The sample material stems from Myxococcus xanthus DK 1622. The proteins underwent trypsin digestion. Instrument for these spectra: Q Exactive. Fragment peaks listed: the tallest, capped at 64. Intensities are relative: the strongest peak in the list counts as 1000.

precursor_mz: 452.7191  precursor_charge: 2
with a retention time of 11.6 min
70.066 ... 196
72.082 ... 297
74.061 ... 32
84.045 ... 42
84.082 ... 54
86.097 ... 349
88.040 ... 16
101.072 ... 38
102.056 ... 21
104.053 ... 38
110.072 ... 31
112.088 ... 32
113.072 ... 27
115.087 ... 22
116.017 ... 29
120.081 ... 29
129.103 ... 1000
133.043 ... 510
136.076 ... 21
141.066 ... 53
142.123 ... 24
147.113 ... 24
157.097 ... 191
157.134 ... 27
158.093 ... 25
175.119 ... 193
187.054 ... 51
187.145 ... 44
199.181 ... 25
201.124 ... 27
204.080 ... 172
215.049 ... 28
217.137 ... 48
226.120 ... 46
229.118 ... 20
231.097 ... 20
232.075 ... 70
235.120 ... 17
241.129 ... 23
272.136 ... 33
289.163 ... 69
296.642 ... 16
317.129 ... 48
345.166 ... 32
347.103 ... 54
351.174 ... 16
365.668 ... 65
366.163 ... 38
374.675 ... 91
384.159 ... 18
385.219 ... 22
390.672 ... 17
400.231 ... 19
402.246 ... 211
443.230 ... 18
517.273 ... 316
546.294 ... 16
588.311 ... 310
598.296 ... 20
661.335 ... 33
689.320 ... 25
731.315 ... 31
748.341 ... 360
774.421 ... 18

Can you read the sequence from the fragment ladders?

A neutral mass of 903.424 Da follows from the precursor at m/z 452.7191 with charge 2+.

y-ion series, C-terminus onward, starting at 19.018 (water plus a proton):
y1 175.119: +156.101 = R
y2 289.163: +114.044 = N
y3 402.246: +113.083 = L/I
y4 517.273: +115.027 = D
y5 588.311: +71.038 = A
y6 748.341: +160.030 = C(+57.02)
From the last y ion to the whole peptide (MH+): 156.09 = a gap that could be R, or G + V

b ladder (N-terminus first), start = proton (1.007):
b? 157.097: +156.090 = a gap that could be R, or G + V
b? 317.129: +160.032 = C(+57.02)

Result: [gap 156.090]C(+57.02)ADLNR, incomplete where a mass is shown. Mass does not tell L from I, so L stands for either.

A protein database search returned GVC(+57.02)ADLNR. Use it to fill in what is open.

Gap 156.090 -> GV (156.090)
The whole peptide comes to 903.423 Da, against 903.424 measured.

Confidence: 0.99
Ions assigned: [(72.082, "immonium V"), (86.097, "immonium L/I"), (88.040, "immonium D"), (112.088, "immonium R-NH3"), (129.103, "a2"), (133.043, "immonium C(cam)"), (157.097, "b2"), (158.093, "y1-NH3"), (175.119, "y1"), (201.124, "int DL-CO"), (204.080, "int C(+57.02)A-CO"), (229.118, "int DL"), (232.075, "int C(+57.02)A"), (272.136, "y2-NH3"), (289.163, "y2"), (317.129, "b3"), (347.103, "int C(+57.02)AD"), (365.668, "y6-H2O 2+"), (366.163, "y6-NH3 2+"), (374.675, "y6 2+"), (385.219, "y3-NH3"), (402.246, "y3"), (517.273, "y4"), (588.311, "y5"), (731.315, "y6-NH3"), (748.341, "y6")]